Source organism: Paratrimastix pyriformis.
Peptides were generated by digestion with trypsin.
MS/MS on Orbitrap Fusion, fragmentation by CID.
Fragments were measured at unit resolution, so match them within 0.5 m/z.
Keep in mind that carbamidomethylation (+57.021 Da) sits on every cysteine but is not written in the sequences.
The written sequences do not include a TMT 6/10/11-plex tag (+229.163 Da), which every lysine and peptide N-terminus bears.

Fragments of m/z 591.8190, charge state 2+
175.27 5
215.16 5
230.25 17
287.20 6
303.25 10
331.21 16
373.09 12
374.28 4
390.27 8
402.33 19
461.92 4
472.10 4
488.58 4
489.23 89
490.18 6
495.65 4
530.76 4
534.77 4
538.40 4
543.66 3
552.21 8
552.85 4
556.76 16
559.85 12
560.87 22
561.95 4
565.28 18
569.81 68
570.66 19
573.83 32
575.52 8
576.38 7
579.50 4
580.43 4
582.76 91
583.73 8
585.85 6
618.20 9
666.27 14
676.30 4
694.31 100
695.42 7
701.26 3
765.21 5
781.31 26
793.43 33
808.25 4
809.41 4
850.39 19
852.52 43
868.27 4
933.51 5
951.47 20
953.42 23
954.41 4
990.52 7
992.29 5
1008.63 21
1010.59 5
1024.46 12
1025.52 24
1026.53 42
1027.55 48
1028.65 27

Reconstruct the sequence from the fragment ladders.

Precursor record: m/z 591.8190 | charge 2+ | neutral mass 1181.623 Da.

y series from the C-terminal end, starting value H2O + H+ (19.018):
y(n) 390.27: +371.25 = an unassigned stretch
y(n) 489.23: +98.96 = V
y(n) 618.20: +128.97 = E
y(n) 781.31: +163.11 = Y
y(n) 852.52: +71.21 = A
Remainder from the last y ion to MH+: 330.11 = T with the terminal +229.16

Starting from a proton (1.007), the b series reads from the N-terminus:
b1 331.21: +330.20 = T with the terminal +229.16
b2 402.33: +71.12 = A
b3 565.28: +162.95 = Y
b4 694.31: +129.03 = E
b5 793.43: +99.12 = V
b6 850.39: +56.96 = G
b7 951.47: +101.08 = T
b8 1008.63: +57.16 = G
Delta mass, final b ion to full peptide (MH+ minus water): 155.99 = R

The peptide matched here is TAYEVGTGR; its mass is calculated as 1181.624 Da.

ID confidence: 99%
Assigned peaks:
mz,ion
390.27,y4
489.23,y5
618.20,y6
781.31,y7
852.52,y8
331.21,b1
402.33,b2
565.28,b3
694.31,b4
793.43,b5
850.39,b6
951.47,b7
1008.63,b8
215.16,y2-NH3
373.09,y4-NH3
676.30,b4-H2O
933.51,b7-H2O
990.52,b8-H2O
303.25,a1
582.76,prec-H2O^2
490.18,y5 iso1
695.42,b4 iso1